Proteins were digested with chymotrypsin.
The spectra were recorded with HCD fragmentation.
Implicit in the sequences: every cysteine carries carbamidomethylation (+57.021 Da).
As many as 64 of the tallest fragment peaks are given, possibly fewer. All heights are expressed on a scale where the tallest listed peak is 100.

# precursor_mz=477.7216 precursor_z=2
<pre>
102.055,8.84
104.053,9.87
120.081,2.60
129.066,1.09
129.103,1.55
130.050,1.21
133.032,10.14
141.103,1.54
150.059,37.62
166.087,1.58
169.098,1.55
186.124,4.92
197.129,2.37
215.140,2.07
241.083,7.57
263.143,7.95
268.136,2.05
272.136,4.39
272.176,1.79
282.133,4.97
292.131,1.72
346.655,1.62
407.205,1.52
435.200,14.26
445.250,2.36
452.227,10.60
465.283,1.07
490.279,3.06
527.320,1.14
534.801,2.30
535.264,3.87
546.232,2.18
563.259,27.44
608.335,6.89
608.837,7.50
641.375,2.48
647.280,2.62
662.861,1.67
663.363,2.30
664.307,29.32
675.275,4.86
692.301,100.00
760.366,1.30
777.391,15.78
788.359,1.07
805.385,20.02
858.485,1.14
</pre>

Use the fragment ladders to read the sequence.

At charge 2+, a precursor m/z of 477.7216 gives a neutral mass of 953.429 Da.

Stepping through the b ions from the N-terminus, beginning from a proton (1.007):
b2 272.136: +271.129 = tentatively D + R, order unknown
b3 435.200: +163.064 = Y
b4 563.259: +128.059 = Q
b5 692.301: +129.042 = E
b6 805.385: +113.084 = L/I
Whole peptide (MH+, less water) minus the last b ion: 131.04 = M

Sequence with mass gaps: [gap 271.129]YQELM. Mass does not tell L from I, so L stands for either.

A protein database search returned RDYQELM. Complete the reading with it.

271.129 Da is RD, whose residues add up to 271.128.
The peptide's calculated mass is 953.428 Da.

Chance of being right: 0.99
Peak labels: {"imm(E)": 102.055, "imm(M)": 104.053, "y1": 150.059, "y2": 263.143, "b2": 272.136, "b4²⁺": 282.133, "int YQ": 292.131, "b5²⁺": 346.655, "a3": 407.205, "b3": 435.200, "a4": 535.264, "b4-NH3": 546.232, "b4": 563.259, "a5": 664.307, "b5-NH3": 675.275, "b5": 692.301, "a6": 777.391, "b6-NH3": 788.359, "b6": 805.385}